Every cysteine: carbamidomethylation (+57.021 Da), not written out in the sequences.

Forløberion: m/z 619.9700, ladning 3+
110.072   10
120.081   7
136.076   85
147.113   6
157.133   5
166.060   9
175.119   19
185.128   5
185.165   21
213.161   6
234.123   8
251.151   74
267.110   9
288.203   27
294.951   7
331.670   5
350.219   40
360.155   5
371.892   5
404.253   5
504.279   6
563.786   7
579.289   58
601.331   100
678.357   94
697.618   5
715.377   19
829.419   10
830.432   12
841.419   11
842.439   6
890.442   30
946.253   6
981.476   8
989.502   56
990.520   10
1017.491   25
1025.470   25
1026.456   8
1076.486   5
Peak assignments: 175.119 y_1 +R | 288.203 y_2 +L | 504.279 y_4 +SE | 601.331 y_5 +P | 715.377 y_6 +N | 829.419 y_7 +N | 1017.491 y_9 +ST | 267.110 b_2 +HE | 579.289 b_5 +LAQ | 678.357 b_6 +V | 841.419 b_7 +Y | 157.133 internal LA-28 | 185.128 internal LA | 110.072 immonium H | 136.076 immonium Y
Peptide candidates:
1) HELAQVYSTNNPSELR - fairly confident, 90%
Mods: none
Formula: C79H124N24O28
Precursor error: -7.3 ppm
Bond coverage: 10 of 15
Protein: COP9 signalosome complex subunit 3 (COPS3, Q9UNS2)
Protein positions: 261-276
Order taken from the database: H1-E2, L3-Q5, S8-T9, S13-E14

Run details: The sample material stems from Homo sapiens. Fragmentation by HCD.